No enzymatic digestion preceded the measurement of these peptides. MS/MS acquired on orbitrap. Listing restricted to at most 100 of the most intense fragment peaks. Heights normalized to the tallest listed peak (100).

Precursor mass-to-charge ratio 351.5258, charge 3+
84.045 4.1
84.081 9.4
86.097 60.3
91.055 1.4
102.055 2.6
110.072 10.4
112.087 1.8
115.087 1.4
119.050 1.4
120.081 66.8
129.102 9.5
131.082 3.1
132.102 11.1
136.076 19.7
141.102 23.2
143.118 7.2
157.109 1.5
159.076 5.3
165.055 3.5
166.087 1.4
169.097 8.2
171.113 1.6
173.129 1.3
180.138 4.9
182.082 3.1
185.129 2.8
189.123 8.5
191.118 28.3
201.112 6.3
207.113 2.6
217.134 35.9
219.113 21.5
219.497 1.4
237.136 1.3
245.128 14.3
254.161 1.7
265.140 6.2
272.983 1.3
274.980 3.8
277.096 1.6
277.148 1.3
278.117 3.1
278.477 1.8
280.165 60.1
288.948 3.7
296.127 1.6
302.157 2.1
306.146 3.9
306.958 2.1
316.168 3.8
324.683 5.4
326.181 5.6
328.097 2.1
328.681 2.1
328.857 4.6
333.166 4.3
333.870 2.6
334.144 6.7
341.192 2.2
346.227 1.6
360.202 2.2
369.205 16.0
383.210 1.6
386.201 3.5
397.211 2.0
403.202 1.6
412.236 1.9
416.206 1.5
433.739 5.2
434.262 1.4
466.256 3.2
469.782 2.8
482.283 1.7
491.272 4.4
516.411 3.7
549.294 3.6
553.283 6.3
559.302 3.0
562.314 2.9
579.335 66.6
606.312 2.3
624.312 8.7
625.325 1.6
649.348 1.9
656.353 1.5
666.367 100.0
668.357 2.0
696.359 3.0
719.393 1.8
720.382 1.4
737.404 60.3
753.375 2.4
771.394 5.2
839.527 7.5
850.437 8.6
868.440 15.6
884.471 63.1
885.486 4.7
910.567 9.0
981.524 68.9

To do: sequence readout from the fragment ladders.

At charge 3+, a precursor m/z of 351.5258 gives a neutral mass of 1051.556 Da.

Beginning at water plus a proton (19.018), read the y ions from the C-terminus:
y1 132.102: +113.084 = L/I
y2 189.123: +57.021 = G
y3 326.181: +137.058 = H
y4 482.283: +156.102 = R
y5 579.335: +97.052 = P
y6 666.367: +87.032 = S
y7 737.404: +71.037 = A
y8 884.471: +147.067 = F
y9 981.524: +97.053 = P
From the last y ion to the whole peptide (MH+): 71.04 = A

Stepping through the b ions from the N-terminus, beginning from a proton (1.007):
b2 169.097: +168.090 = perhaps A + P (order unknown)
b3 316.168: +147.071 = F

The matched peptide is APFASPRHGL, calculated mass 1051.556 Da. Telling L from I takes more than these masses.

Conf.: 0.99
Fragment ions:
m/z 666.37: y6
m/z 981.52: y9
m/z 120.08: immonium F
m/z 579.34: y5
m/z 884.47: y8
m/z 737.40: y7
m/z 86.10: immonium L/I
m/z 217.13: internal-PF-CO
m/z 191.12: internal-FA-CO
m/z 141.10: a2
m/z 219.11: internal-FA
m/z 369.21: y7++
m/z 245.13: internal-PF
m/z 132.10: y1
m/z 110.07: immonium H
m/z 189.12: y2
m/z 169.10: b2
m/z 326.18: y3
m/z 324.68: y6-H2O++
m/z 159.08: internal-AS
m/z 433.74: y8-H2O++
m/z 306.15: internal-FAS
m/z 316.17: b3
m/z 131.08: internal-AS-CO
m/z 562.31: y5-NH3
m/z 360.20: y7-H2O++
m/z 341.19: internal-SPR
m/z 719.39: y7-H2O
m/z 112.09: immonium R-NH3
m/z 254.16: internal-PR
m/z 482.28: y4
m/z 171.11: y2-H2O
m/z 656.35: internal-PFASPR
m/z 720.38: y7-NH3